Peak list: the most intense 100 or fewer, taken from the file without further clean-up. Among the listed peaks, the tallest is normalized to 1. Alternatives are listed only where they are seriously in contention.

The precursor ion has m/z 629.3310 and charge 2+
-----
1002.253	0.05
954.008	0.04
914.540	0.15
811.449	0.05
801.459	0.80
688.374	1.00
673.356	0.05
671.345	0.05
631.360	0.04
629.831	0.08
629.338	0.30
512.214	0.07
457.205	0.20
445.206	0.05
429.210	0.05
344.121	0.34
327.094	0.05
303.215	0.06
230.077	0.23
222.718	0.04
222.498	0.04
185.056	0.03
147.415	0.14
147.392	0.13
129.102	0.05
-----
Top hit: DNNLIGNVDRK - 99%
Monoisotopic mass: 1256.6473 Da
Mass error: +0.1 ppm
Explained intensity: 73%
Bonds covered: 5 of 10
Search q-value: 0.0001
Order not shown by the fragments: D1-N2, G6-D9, R10-K11
Marked peaks: y2+ 303.215; y6+ 688.374; y7+ 801.459; y8+ 914.540; b2+ 230.077; b3+ 344.121; b4+ 457.205; y1-H2O+ 129.102; y6-NH3+ 671.345; b3-NH3+ 327.094; a4+ 429.210

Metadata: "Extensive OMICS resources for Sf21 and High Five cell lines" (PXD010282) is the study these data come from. Organisms in this study: Spodoptera frugiperda and Trichoplusia ni. Recorded for this sample: strain: High Five; material: cells; extract: tryptic peptides, high pH reversed-phase prefractionated; method: MaxQuant Andromeda peak list, HCD FTMS. Proteins were cut into peptides with trypsin. Fragment m/z values are singly charged equivalents where a charge could be assigned, and as recorded otherwise.